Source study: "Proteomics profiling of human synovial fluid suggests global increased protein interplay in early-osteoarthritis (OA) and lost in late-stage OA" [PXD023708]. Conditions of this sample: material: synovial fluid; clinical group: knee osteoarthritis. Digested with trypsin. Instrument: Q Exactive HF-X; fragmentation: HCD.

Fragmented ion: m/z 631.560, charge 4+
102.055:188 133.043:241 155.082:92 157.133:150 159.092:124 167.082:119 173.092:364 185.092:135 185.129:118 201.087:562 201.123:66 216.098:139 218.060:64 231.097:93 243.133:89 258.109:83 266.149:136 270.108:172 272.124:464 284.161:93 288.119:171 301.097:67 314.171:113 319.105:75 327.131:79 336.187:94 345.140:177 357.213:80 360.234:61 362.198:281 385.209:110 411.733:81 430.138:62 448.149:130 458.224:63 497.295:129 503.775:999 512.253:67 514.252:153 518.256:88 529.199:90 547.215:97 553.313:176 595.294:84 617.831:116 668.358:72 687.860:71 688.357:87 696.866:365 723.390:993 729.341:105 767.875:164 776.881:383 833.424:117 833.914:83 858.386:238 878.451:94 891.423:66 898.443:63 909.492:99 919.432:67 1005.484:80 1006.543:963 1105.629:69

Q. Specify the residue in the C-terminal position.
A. Lysine (K).

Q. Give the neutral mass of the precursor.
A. 2522.211 Da, which is the difference m/z − 1.00728 multiplied by 4.

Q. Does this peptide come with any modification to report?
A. Yes. Mods: carbamidomethylation on C10.

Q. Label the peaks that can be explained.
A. [(102.06, "imm(E)"), (133.04, "imm(C(cam))"), (157.13, "AL-28 internal"), (167.08, "PS-18 internal"), (173.09, "a2"), (185.09, "PS internal"), (185.13, "AL internal"), (201.09, "b2"), (216.10, "SQ internal"), (218.06, "C[Carbamidomethyl]G internal"), (231.10, "TE internal"), (243.13, "LE internal"), (258.11, "QE internal"), (266.15, "VPS-18 internal"), (270.11, "GTE-18 internal"), (272.12, "b3"), (284.16, "VPS internal"), (288.12, "GTE internal"), (301.10, "C[Carbamidomethyl]GT-18 internal"), (314.17, "EAL internal"), (319.11, "C[Carbamidomethyl]GT internal"), (327.13, "ESQ-18 internal"), (336.19, "y9^3+"), (345.14, "ESQ internal"), (357.21, "a4"), (360.23, "y3"), (362.20, "y6^2+"), (385.21, "b4"), (411.73, "y7^2+"), (448.15, "C[Carbamidomethyl]GTE internal"), (458.22, "LESQ internal"), (497.30, "y4"), (503.78, "y9^2+"), (514.25, "b5"), (518.26, "y14^3+"), (553.31, "y10^2+"), (617.83, "y11^2+"), (668.36, "y12^2+"), (687.86, "y13-18^2+"), (688.36, "y13-17^2+"), (696.87, "y13^2+"), (723.39, "y6"), (729.34, "b7"), (767.88, "y14-18^2+"), (776.88, "y14^2+"), (833.42, "y15^2+"), (858.39, "b8"), (909.49, "y8"), (1005.48, "y18^2+"), (1006.54, "y9")]

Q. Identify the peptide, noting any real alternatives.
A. AEALESQELC[Carbamidomethyl]GTEVPSVPEHGRK
P(correct): 0.99

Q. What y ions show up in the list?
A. y3, y4, y6, y7, y8, y9, y10, y11, y12, y13, y14, y15 and y18.

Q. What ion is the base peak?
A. Identity of m/z 503.775: y9^2+ - the last 9 residues (PSVPEHGRK), charge 2+.

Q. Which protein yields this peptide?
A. Alpha-2-macroglobulin (A2M, P01023), residues 874 to 896.

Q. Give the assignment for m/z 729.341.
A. For m/z 729.341, the assignment is b7: the first 7 residues (AEALESQ), charge 1+.